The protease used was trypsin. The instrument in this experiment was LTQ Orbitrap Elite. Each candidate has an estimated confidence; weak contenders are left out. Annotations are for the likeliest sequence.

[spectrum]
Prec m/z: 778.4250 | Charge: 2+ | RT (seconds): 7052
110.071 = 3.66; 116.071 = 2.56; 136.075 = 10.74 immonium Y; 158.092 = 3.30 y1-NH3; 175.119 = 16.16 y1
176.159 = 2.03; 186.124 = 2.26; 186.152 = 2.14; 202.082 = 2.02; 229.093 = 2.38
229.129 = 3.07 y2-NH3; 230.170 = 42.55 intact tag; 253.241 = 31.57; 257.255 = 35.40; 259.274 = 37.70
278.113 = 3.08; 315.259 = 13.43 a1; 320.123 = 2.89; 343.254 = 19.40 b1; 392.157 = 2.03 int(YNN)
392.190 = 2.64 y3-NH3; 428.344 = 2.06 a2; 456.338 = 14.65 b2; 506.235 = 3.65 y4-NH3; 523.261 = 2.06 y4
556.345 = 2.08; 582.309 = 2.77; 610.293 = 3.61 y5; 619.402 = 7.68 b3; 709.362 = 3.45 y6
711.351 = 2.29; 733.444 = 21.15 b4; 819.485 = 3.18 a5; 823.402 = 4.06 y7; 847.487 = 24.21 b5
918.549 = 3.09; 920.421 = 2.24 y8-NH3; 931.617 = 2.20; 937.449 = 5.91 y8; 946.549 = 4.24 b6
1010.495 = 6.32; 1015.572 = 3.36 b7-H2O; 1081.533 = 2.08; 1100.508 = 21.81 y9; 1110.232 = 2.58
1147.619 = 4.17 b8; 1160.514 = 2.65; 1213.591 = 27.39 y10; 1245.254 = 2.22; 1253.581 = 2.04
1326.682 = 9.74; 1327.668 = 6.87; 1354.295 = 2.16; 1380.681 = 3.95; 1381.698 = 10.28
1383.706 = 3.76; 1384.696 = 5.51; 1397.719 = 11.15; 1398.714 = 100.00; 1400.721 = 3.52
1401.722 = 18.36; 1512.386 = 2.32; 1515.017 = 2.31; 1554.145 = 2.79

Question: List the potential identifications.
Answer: (tmt)-LLYNNVSNYAR
Estimated confidence: almost certain

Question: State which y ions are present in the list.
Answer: y1, y4, y5, y6, y7, y8, y9 and y10.